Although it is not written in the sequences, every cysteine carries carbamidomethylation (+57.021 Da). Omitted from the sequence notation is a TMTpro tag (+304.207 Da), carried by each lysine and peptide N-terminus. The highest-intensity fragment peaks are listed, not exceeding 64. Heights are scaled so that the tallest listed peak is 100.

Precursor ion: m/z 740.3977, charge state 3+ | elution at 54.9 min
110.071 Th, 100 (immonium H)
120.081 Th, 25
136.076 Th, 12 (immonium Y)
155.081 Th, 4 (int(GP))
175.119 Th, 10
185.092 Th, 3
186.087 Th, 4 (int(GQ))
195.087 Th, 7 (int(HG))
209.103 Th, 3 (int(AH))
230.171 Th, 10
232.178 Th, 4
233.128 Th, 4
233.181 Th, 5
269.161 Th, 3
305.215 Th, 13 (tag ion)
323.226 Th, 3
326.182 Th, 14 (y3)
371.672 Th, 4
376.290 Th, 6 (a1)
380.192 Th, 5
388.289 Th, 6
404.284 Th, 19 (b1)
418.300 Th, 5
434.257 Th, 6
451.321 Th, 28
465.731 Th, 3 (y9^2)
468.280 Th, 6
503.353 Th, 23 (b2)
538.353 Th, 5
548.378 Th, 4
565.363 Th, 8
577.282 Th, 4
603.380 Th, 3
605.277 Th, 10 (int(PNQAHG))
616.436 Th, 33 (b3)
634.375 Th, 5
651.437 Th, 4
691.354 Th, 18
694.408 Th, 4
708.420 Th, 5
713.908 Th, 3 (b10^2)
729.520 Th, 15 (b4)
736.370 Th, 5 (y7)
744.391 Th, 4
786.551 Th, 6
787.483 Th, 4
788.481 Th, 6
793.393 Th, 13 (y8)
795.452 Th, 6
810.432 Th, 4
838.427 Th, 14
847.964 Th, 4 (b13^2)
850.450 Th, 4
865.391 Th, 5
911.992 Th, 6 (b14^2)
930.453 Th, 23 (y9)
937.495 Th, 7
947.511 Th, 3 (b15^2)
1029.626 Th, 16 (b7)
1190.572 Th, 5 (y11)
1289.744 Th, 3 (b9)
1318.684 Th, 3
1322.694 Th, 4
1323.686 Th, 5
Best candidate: VVILGQDPYHGPNQAHGL
ID confidence: confident
Elemental formula: C94[13C]7H156N26[15N]2O28
Theoretical neutral mass: 2218.1819 Da
Precursor mass error: -4.8 ppm
Bond coverage: 11 of 17
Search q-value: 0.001
From protein: Uracil-DNA glycosylase (UNG, P13051)
Species: Homo sapiens
Observed mass: 2218.171 Da
Cleavage: one end was not made by the enzyme
Order taken from the database: G5-D7, P8-Y9, P12-N13, H16-L18

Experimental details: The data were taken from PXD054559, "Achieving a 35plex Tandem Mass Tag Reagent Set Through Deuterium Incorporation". Taxon: Homo sapiens. Experimental condition: material: cells. Protease used: trypsin. Note that fragmentation was by HCD.